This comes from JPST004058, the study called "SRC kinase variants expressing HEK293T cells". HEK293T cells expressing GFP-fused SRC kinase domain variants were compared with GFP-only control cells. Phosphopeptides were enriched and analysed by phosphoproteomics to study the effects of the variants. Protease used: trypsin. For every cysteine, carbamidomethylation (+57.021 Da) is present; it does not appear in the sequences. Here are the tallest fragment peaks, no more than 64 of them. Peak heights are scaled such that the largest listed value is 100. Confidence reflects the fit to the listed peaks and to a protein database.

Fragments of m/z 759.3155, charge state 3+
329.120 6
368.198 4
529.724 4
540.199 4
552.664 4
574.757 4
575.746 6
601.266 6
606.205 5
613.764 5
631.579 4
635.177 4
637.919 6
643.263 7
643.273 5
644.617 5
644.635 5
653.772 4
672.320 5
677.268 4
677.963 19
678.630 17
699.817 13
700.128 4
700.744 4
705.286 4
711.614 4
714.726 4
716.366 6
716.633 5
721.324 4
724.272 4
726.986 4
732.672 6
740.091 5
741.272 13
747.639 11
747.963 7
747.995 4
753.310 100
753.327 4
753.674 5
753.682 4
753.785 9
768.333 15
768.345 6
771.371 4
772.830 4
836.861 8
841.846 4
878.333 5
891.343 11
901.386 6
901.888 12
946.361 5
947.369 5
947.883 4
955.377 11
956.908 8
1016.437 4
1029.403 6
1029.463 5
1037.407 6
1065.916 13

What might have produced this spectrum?
EDTEEHHLRDY(ph)FEQYGK
Match confidence: 99%
Also possible: n/a

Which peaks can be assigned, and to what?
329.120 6 none
368.198 4 none
529.724 4 none
540.199 4 none
552.664 4 none
574.757 4 none
575.746 6 none
601.266 6 none
606.205 5 none
613.764 5 none
631.579 4 none
635.177 4 int(DY(ph)FE)
637.919 6 none
643.263 7 y9^2+
643.273 5 none
644.617 5 none
644.635 5 none
653.772 4 none
672.320 5 none
677.268 4 none
677.963 19 y15^3+
678.630 17 none
699.817 13 y10^2+
700.128 4 none
700.744 4 none
705.286 4 none
711.614 4 none
714.726 4 none
716.366 6 none
716.633 5 none
721.324 4 none
724.272 4 none
726.986 4 none
732.672 6 none
740.091 5 none
741.272 13 b6
747.639 11 none
747.963 7 none
747.995 4 none
753.310 100 p-H2O^3+
753.327 4 none
753.674 5 none
753.682 4 none
753.785 9 none
768.333 15 y11^2+
768.345 6 none
771.371 4 y6
772.830 4 none
836.861 8 y12^2+
841.846 4 none
878.333 5 b7
891.343 11 b13^2+
901.386 6 y13^2+
901.888 12 y13^2+ iso1
946.361 5 b14-H2O^2+
947.369 5 none
947.883 4 none
955.377 11 b14^2+
956.908 8 y14-H2O^2+
1016.437 4 y15^2+
1029.403 6 none
1029.463 5 none
1037.407 6 none
1065.916 13 none